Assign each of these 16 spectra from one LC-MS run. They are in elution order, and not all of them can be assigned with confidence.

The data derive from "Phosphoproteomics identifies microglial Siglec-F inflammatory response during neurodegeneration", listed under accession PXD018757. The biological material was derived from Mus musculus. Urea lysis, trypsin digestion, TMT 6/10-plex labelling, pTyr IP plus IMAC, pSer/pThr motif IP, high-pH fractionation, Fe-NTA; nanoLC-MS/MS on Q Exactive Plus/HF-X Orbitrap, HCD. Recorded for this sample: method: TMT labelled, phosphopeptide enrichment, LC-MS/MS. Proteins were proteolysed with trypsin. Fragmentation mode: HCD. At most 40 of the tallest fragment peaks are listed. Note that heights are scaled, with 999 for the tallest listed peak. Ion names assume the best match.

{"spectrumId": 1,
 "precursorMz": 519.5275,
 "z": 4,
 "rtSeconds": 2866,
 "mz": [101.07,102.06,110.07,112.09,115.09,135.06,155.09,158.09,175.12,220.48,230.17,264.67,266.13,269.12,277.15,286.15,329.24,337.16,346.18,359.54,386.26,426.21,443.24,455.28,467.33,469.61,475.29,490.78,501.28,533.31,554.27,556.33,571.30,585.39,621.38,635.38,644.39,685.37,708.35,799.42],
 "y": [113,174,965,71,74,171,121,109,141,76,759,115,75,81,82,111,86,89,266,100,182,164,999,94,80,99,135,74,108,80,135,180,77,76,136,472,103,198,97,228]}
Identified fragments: 101.07 -> Imm-Q, 102.06 -> Imm-E, 110.07 -> Imm-H, 112.09 -> Imm-R-NH3, 158.09 -> y1-NH3, 175.12 -> y1, 230.17 -> intact tag, 266.13 -> int HQ, 269.12 -> int PGGG, 286.15 -> y6++, 329.24 -> b1, 346.18 -> y4, 386.26 -> b2, 426.21 -> y5-NH3, 443.24 -> y5, 455.28 -> b3-H3PO4, 533.31 -> y8++, 554.27 -> y6-NH3, 556.33 -> b4-H3PO4, 571.30 -> y6, 585.39 -> int NIK[TMT6plex], 635.38 -> b8-H3PO4++, 685.37 -> b5-H3PO4, 708.35 -> y7, 799.42 -> b6-H3PO4
Sequences that fit:
* [TMT6plex]-VGS[Phospho]TENIK[TMT6plex]HQPGGGR (prob. 75%)
* [TMT6plex]-VGST[Phospho]ENIK[TMT6plex]HQPGGGR (prob. 20%)
The doubt is over which residue is modified.
Protein: Microtubule-associated protein 4 (Map4, P27546) | Precursor neutral mass: 2074.081 Da

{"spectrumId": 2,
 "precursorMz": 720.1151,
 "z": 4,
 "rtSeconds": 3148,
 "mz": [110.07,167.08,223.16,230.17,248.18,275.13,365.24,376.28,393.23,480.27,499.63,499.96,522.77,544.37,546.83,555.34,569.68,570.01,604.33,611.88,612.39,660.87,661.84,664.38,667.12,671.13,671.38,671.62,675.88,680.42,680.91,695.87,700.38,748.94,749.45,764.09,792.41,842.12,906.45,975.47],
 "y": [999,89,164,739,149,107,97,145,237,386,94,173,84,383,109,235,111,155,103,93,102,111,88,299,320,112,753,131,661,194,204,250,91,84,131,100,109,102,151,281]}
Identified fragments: 110.07 -> Imm-H, 230.17 -> intact tag, 275.13 -> int HH, 365.24 -> a1, 376.28 -> y1, 393.23 -> b1, 480.27 -> b2, 544.37 -> y3, 555.34 -> y8-H3PO4++, 604.33 -> y8++, 611.88 -> y9-H3PO4++, 612.39 -> y9-H3PO4++ isotope, 660.87 -> y9++, 661.84 -> b10-H3PO4++, 680.42 -> y10-H3PO4++, 748.94 -> y11-H3PO4++, 749.45 -> y11-H3PO4++ isotope, 792.41 -> b5, 906.45 -> b6, 975.47 -> b7-H3PO4
Sequences that fit:
* [TMT6plex]-YSPSQNS[Phospho]PIHHIPSRRS[Phospho]PAK[TMT6plex] (prob. 85%)
* [TMT6plex]-YSPSQNS[Phospho]PIHHIPS[Phospho]RRSPAK[TMT6plex] (prob. 15%)
The doubt is over which residue is modified.
Chemical formula: C114[13C]8H197N35[15N]2O39P2 | Protein: Bcl-2-associated transcription factor 1 (Bclaf1, Q8K019) | Precursor neutral mass: 2876.431 Da | Residues whose order the peaks leave open: P3-Q5, S7-H11, P13-S17, P18-A19

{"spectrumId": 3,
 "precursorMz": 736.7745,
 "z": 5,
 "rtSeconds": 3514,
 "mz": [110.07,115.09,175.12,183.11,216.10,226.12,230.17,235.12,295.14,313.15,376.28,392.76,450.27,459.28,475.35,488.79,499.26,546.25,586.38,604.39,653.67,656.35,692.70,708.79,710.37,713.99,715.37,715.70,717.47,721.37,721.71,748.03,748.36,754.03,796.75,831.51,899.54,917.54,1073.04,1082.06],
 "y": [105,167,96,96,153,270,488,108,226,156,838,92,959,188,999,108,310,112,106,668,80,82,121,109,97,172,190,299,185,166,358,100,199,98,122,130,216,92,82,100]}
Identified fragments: 110.07 -> Imm-H, 175.12 -> y1, 230.17 -> intact tag, 499.26 -> y5-H2O, 721.37 -> b5
Sequences that fit:
* [TMT6plex]-M[Oxidation]ATTAQYLPRGPGGGAGGTGPLMHPDAAAAAAAAAER (prob. 60%)
* [TMT6plex]-QAK[TMT6plex]PAADEGFWDC[Carbamidomethyl]SVC[Carbamidomethyl]TFRNSAEAFK[TMT6plex] (prob. 10%)
* something unlisted (prob. 30%)
More than one peptide fits the precursor and some of the fragments.
Precursor neutral mass: 3678.836 Da

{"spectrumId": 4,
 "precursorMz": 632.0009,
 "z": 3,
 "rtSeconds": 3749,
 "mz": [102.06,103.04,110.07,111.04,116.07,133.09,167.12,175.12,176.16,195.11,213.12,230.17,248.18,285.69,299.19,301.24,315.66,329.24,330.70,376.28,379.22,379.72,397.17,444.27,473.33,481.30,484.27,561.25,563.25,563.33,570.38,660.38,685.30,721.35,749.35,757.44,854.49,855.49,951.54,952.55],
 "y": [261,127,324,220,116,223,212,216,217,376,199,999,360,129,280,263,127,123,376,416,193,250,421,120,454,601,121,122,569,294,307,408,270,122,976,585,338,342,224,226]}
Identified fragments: 175.12 -> y1, 230.17 -> intact tag, 330.70 -> y6++, 379.22 -> y7++, 397.17 -> b1, 563.25 -> b3-H2O, 563.33 -> y5, 660.38 -> y6, 721.35 -> a5, 749.35 -> b5, 757.44 -> y7, 854.49 -> y8, 855.49 -> y8 isotope, 951.54 -> y9, 952.55 -> y9 isotope
Sequences that fit:
* [TMT6plex]-S[Phospho]PSPAPPPPPPPPPPR (prob. 98%)
Chemical formula: C83[13C]4H134N20[15N]O24P | Protein: Serine/arginine repetitive matrix protein 1 (Srrm1, Q52KI8) | Precursor neutral mass: 1892.981 Da | Residues whose order the peaks leave open: P2-A5

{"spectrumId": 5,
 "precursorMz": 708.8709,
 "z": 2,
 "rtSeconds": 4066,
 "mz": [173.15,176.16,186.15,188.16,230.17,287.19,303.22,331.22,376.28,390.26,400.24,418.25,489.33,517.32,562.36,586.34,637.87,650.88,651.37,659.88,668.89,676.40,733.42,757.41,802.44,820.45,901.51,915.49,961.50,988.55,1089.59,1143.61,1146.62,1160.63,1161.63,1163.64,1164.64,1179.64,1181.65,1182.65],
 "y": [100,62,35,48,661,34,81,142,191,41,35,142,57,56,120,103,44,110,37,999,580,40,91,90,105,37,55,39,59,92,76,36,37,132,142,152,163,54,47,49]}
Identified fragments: 230.17 -> intact tag, 303.22 -> a1, 331.22 -> b1, 376.28 -> y1, 390.26 -> a2, 400.24 -> b2-H2O, 418.25 -> b2, 489.33 -> a3, 517.32 -> b3, 562.36 -> y2, 586.34 -> b4-H3PO4, 659.88 -> parent-H3PO4++, 676.40 -> y3, 733.42 -> y4, 757.41 -> b6-H3PO4, 802.44 -> y5-H3PO4, 901.51 -> y6-H3PO4, 988.55 -> y7-H3PO4
Sequences that fit:
* [TMT6plex]-TSVS[Phospho]GNWK[TMT6plex] (prob. 99%)
Chemical formula: C54[13C]8H100N13[15N]2O20P | Protein: Synapsin-1 (Syn1, O88935) | Precursor neutral mass: 1415.727 Da | Residues whose order the peaks leave open: none

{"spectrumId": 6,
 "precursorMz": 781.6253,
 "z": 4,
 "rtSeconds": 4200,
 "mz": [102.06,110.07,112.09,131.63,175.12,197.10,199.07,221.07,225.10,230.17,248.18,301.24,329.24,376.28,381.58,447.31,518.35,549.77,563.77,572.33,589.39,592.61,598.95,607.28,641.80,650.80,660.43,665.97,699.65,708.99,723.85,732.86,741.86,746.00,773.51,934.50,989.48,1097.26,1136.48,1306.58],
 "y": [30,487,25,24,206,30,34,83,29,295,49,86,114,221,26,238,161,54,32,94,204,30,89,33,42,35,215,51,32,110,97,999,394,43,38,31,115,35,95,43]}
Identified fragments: 102.06 -> Imm-E, 110.07 -> Imm-H, 197.10 -> int HS-CO, 225.10 -> int HS, 230.17 -> intact tag, 376.28 -> y1, 447.31 -> y2, 518.35 -> y3, 563.77 -> b10++, 572.33 -> b4, 589.39 -> y4, 607.28 -> b11++, 641.80 -> b12-H3PO4++, 660.43 -> y5, 773.51 -> y6, 989.48 -> b9
Sequences that fit:
* [TMT6plex]-GLGDSGSEGHSS[Phospho]LSSHSNSEELAAAAK[TMT6plex] (prob. 20%)
* [TMT6plex]-GLGDSGSEGHSSLSSHS[Phospho]NSEELAAAAK[TMT6plex] (prob. 15%)
* [TMT6plex]-GLGDSGSEGHSSLSSHSNS[Phospho]EELAAAAK[TMT6plex] (prob. 15%)
* [TMT6plex]-GLGDSGSEGHSSLS[Phospho]SHSNSEELAAAAK[TMT6plex] (prob. 15%)
* something unlisted (prob. 35%)
The doubt is over which residue is modified.
Precursor neutral mass: 3122.472 Da

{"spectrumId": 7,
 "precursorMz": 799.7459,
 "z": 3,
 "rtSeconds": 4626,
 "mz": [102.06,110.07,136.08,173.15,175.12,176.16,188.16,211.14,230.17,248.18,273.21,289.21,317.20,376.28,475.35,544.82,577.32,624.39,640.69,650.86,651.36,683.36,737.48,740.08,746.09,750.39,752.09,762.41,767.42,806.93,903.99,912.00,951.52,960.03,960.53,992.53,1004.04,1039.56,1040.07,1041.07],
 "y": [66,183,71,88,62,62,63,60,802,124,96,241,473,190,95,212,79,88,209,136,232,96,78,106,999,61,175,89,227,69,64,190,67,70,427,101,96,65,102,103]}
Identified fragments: 102.06 -> Imm-E, 230.17 -> intact tag, 289.21 -> a1, 317.20 -> b1, 376.28 -> y1, 475.35 -> y2, 624.39 -> b4, 737.48 -> b5
Sequences that fit:
* [TMT6plex]-SPPLLES[Phospho]PDASRESM[Oxidation]VK[TMT6plex] (prob. 60%)
* [TMT6plex]-SPPLLESPDASRES[Phospho]M[Oxidation]VK[TMT6plex] (prob. 20%)
* [TMT6plex]-SPPLLESPDAS[Phospho]RESM[Oxidation]VK[TMT6plex] (prob. 10%)
The doubt is over which residue is modified.
Protein: Sorting nexin-17 (Snx17, Q8BVL3) | Precursor neutral mass: 2396.216 Da

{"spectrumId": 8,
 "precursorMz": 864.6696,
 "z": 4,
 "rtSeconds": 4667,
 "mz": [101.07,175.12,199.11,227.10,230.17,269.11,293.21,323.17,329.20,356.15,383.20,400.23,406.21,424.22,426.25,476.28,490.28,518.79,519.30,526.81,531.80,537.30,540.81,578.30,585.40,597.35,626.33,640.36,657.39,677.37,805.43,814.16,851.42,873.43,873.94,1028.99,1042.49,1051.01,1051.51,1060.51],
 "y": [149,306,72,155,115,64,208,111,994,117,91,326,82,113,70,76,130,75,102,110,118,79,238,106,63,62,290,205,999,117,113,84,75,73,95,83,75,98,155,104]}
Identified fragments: 101.07 -> Imm-Q, 175.12 -> y1, 199.11 -> int PE-CO, 227.10 -> int PE, 230.17 -> intact tag, 323.17 -> int PPQ, 329.20 -> b4++, 356.15 -> int PEE, 383.20 -> y3-NH3, 400.23 -> y3, 424.22 -> int PPQT, 426.25 -> b6++, 490.28 -> b7++, 531.80 -> b8-H2O++, 537.30 -> int PPQTL, 540.81 -> b8++, 597.35 -> b9++, 626.33 -> y5, 640.36 -> b4-NH3, 657.39 -> b4
Sequences that fit:
* [TMT6plex]-RVGDPPQTLPEEPM[Oxidation]EVQGAERTS[Phospho]PEPQR (prob. 75%)
* [TMT6plex]-RVGDPPQTLPEEPM[Oxidation]EVQGAERT[Phospho]SPEPQR (prob. 10%)
* [TMT6plex]-RVGDPPQT[Phospho]LPEEPM[Oxidation]EVQGAERTSPEPQR (prob. 5%)
The doubt is over which residue is modified.
Protein: Large proline-rich protein BAG6 (Bag6, Q9Z1R2) | Precursor neutral mass: 3454.649 Da

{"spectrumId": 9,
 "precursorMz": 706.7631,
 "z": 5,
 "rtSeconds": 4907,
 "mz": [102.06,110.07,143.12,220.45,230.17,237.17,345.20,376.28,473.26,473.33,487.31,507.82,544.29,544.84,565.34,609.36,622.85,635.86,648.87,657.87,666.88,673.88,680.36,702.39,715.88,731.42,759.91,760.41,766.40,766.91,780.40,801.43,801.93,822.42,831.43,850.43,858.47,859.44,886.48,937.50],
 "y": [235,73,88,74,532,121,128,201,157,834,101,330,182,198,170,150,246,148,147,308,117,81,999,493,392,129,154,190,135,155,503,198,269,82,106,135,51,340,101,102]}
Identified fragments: 102.06 -> Imm-E, 230.17 -> intact tag, 237.17 -> y2++, 345.20 -> b1, 376.28 -> y1, 473.26 -> b2, 473.33 -> y2, 487.31 -> int EK[TMT6plex], 507.82 -> b5++, 544.29 -> b3, 544.84 -> y5++, 565.34 -> b6++, 609.36 -> y6++, 622.85 -> b7++, 673.88 -> y7++, 680.36 -> b8++, 702.39 -> y8++, 715.88 -> b9++, 731.42 -> y4, 759.91 -> y9++, 760.41 -> y9++ isotope, 780.40 -> b10++, 801.43 -> y10-H3PO4++, 801.93 -> y10-H3PO4++ isotope, 822.42 -> b11-NH3++, 850.43 -> b12-H2O++, 859.44 -> b12++, 886.48 -> y12-H3PO4++
Sequences that fit:
* [TMT6plex]-DQALK[TMT6plex]DDDAETGLT[Phospho]DGEEK[TMT6plex]EEPK[TMT6plex] (prob. 95%)
Chemical formula: C135[13C]16H246N31[15N]4O58P | Protein: Synaptotagmin-1 (Syt1, P46096) | Precursor neutral mass: 3528.779 Da | Residues whose order the peaks leave open: L4-K5, T11-G12, L13-T14

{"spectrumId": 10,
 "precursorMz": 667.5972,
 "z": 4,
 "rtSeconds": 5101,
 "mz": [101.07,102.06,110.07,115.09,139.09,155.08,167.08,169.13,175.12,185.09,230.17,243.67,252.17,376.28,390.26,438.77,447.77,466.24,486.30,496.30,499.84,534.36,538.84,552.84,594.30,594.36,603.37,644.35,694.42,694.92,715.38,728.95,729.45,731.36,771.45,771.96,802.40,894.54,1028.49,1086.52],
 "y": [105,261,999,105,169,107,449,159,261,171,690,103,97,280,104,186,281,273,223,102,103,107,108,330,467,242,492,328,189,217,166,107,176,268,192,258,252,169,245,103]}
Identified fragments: 101.07 -> Imm-Q, 102.06 -> Imm-E, 110.07 -> Imm-H, 155.08 -> int PG, 167.08 -> int SP-H2O, 175.12 -> y1, 185.09 -> int SP, 230.17 -> intact tag, 438.77 -> b6-H2O++, 447.77 -> b6++, 466.24 -> y4, 496.30 -> b7++, 552.84 -> b8++, 594.30 -> y5, 594.36 -> b3-NH3, 603.37 -> b9++, 694.42 -> b11-H3PO4++, 694.92 -> b11-H3PO4++ isotope, 731.36 -> y6, 771.45 -> b13-H3PO4++, 771.96 -> b13-H3PO4++ isotope, 802.40 -> y7, 894.54 -> b6, 1028.49 -> y9
Sequences that fit:
* [TMT6plex]-RQPPVSPLTLS[Phospho]PGPEAHQGFSR (prob. 95%)
Chemical formula: C112[13C]4H185N33[15N]O36P | Protein: CREB-regulated transcription coactivator 3 (Crtc3, Q91X84) | Precursor neutral mass: 2666.360 Da | Residues whose order the peaks leave open: R1-S6, L10-G13, P14-E15, G19-S21

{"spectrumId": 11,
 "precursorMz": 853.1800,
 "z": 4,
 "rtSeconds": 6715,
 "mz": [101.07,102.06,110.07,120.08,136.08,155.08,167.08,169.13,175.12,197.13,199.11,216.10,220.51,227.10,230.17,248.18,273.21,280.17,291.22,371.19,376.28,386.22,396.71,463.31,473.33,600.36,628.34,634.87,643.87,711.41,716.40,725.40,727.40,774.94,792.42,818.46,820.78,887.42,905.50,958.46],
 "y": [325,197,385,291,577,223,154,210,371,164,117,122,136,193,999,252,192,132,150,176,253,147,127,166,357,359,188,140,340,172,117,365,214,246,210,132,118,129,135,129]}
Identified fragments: 101.07 -> Imm-Q, 102.06 -> Imm-E, 110.07 -> Imm-H, 136.08 -> Imm-Y, 175.12 -> y1, 230.17 -> intact tag, 386.22 -> y3, 600.36 -> b7++, 634.87 -> b8-H2O++, 643.87 -> b8++, 716.40 -> b9-H2O++, 725.40 -> b9++, 774.94 -> b10++, 818.46 -> b11++
Sequences that fit:
* [TMT6plex]-VK[TMT6plex]PEATDSYVSQLTAEADDHLQS[Phospho]PNR (prob. 85%)
* something unlisted (prob. 15%)
Chemical formula: C137[13C]8H232N37[15N]2O53P | Protein: Adhesion G protein-coupled receptor L2 (Adgrl2, Q8JZZ7) | Precursor neutral mass: 3408.691 Da | Residues whose order the peaks leave open: V1-D7, Q12-S23, P24-N25

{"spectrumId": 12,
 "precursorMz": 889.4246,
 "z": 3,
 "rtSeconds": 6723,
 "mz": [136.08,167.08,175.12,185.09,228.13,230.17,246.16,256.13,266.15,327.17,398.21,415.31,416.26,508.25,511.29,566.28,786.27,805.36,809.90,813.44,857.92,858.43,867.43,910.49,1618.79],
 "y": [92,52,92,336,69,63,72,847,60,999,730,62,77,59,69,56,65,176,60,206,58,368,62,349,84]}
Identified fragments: 167.08 -> b2-H2O, 175.12 -> y1, 185.09 -> b2, 228.13 -> a3, 246.16 -> y2, 256.13 -> b3, 266.15 -> int APP, 327.17 -> b4, 398.21 -> b5, 416.26 -> y4, 511.29 -> b6, 813.44 -> y8, 857.92 -> y21-H3PO4++, 910.49 -> y9
Sequences that fit:
* [Acetyl]-AAAAALSGAGAPPAGGGAGGGGS[Phospho]PPGGWAVAR (prob. 85%)
* something unlisted (prob. 15%)
Chemical formula: C111H173N36O39P | Protein: Forkhead box protein K2 (Foxk2, Q3UCQ1) | Precursor neutral mass: 2665.252 Da | Residues whose order the peaks leave open: A1-A2, S7-S23, P25-W28, A29-V30

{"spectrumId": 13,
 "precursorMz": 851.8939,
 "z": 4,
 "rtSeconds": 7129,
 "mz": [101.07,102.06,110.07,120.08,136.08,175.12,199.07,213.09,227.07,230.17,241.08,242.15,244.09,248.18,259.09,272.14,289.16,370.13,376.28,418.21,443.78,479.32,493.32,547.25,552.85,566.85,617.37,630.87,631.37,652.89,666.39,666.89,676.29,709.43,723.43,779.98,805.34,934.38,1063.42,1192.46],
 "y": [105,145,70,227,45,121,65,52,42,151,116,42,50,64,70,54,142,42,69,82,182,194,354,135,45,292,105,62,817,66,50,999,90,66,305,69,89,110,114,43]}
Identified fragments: 101.07 -> Imm-Q, 102.06 -> Imm-E, 120.08 -> Imm-F, 175.12 -> y1, 230.17 -> intact tag, 241.08 -> int EE-H2O, 242.15 -> int IQ, 244.09 -> int QD, 259.09 -> int EE, 272.14 -> y2-NH3, 289.16 -> y2, 418.21 -> y3, 443.78 -> b5++, 493.32 -> b6++, 547.25 -> y4, 566.85 -> b7++, 631.37 -> b8++, 666.89 -> b9++, 676.29 -> y5, 723.43 -> b10++, 779.98 -> b11++, 805.34 -> y6, 934.38 -> y7, 1063.42 -> y8, 1192.46 -> y9
Sequences that fit:
* [TMT6plex]-AK[TMT6plex]GGNVFEALIQDDS[Phospho]EEEEEEEENR (prob. 99%)
Chemical formula: C133[13C]8H221N34[15N]2O59P | Protein: ATP-binding cassette sub-family F member 1 (Abcf1, Q6P542) | Precursor neutral mass: 3403.546 Da | Residues whose order the peaks leave open: A1-N5, Q12-E16

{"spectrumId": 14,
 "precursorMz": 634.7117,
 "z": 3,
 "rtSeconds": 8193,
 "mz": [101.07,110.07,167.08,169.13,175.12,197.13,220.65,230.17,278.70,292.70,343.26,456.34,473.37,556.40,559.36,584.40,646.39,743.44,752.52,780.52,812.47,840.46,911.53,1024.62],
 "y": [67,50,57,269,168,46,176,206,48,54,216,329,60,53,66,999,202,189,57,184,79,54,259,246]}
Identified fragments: 101.07 -> Imm-Q, 169.13 -> int PV-CO, 175.12 -> y1, 197.13 -> int PV, 230.17 -> intact tag, 343.26 -> b1, 456.34 -> b2, 556.40 -> a3, 559.36 -> y5, 584.40 -> b3, 646.39 -> y6, 743.44 -> y7, 752.52 -> a5, 780.52 -> b5, 812.47 -> y8-H3PO4, 911.53 -> y9-H3PO4, 1024.62 -> y10-H3PO4
Sequences that fit:
* [TMT6plex]-LLQPVIVS[Phospho]PSGTILR (prob. 99%)
Chemical formula: C81[13C]4H150N20[15N]O25P | Protein: Syntaxin-binding protein 5 (Stxbp5, Q8K400) | Precursor neutral mass: 1901.113 Da | Residues whose order the peaks leave open: P4-V5, I6-S8, G11-L14

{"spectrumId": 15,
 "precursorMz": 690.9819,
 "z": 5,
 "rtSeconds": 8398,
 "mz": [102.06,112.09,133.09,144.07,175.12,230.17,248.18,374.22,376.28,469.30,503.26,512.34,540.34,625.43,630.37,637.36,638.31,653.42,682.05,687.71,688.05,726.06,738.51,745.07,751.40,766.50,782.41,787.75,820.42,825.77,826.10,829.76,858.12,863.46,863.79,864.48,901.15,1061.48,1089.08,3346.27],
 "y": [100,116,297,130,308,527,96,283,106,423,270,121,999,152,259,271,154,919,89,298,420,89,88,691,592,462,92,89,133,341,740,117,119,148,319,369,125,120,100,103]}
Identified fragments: 102.06 -> Imm-E, 112.09 -> Imm-R-NH3, 175.12 -> y1, 230.17 -> intact tag, 374.22 -> y3, 469.30 -> b3-H3PO4, 503.26 -> y4, 540.34 -> b4-H3PO4, 630.37 -> y12+++, 638.31 -> b4, 653.42 -> b5-H3PO4, 687.71 -> y14+++, 688.05 -> y14+++ isotope, 751.40 -> b5, 766.50 -> b6-H3PO4, 864.48 -> b6, 1061.48 -> y9
Sequences that fit:
* [TMT6plex]-GIS[Phospho]ALLLNQGNGDK[TMT6plex]K[TMT6plex]ITAEQEEAQR (prob. 90%)
Chemical formula: C136[13C]12H252N38[15N]3O50P | Precursor neutral mass: 3449.873 Da | Residues whose order the peaks leave open: G1-A4, L7-N11, G12-D13, K14-I16, T17-E21, A23-Q24

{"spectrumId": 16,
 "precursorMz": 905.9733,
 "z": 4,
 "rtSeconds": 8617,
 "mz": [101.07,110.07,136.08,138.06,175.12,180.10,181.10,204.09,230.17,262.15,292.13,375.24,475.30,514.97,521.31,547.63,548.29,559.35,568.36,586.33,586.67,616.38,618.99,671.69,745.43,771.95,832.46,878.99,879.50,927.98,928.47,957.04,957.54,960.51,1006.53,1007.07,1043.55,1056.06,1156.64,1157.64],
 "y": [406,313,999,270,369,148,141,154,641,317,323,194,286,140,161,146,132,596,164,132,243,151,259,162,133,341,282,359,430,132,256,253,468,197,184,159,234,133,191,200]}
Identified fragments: 101.07 -> Imm-Q, 110.07 -> Imm-H, 136.08 -> Imm-Y, 175.12 -> y1, 230.17 -> intact tag, 262.15 -> y2, 292.13 -> int YQ, 375.24 -> y3, 475.30 -> b5++, 521.31 -> b3, 547.63 -> b11+++, 559.35 -> b7-H3PO4++, 616.38 -> y5, 618.99 -> b13+++, 745.43 -> y6, 771.95 -> b11-H3PO4++, 832.46 -> y7, 878.99 -> b13-H3PO4++, 879.50 -> b13-H3PO4++ isotope, 927.98 -> b13++, 957.04 -> b15-H3PO4++, 957.54 -> b15-H3PO4++ isotope, 960.51 -> y8, 1043.55 -> y9-CH4SO
Sequences that fit:
* [TMT6plex]-GPHAK[TMT6plex]VS[Phospho]PVNDVDVGVYQLM[Oxidation]QSEQLLSR (prob. 90%)
Chemical formula: C149[13C]8H257N40[15N]2O51PS | Protein: Charged multivesicular body protein 7 (Chmp7, Q8R1T1) | Precursor neutral mass: 3619.864 Da | Residues whose order the peaks leave open: G1-H3, A4-K5, V6-D11, V12-D13, V14-M20, Q24-L25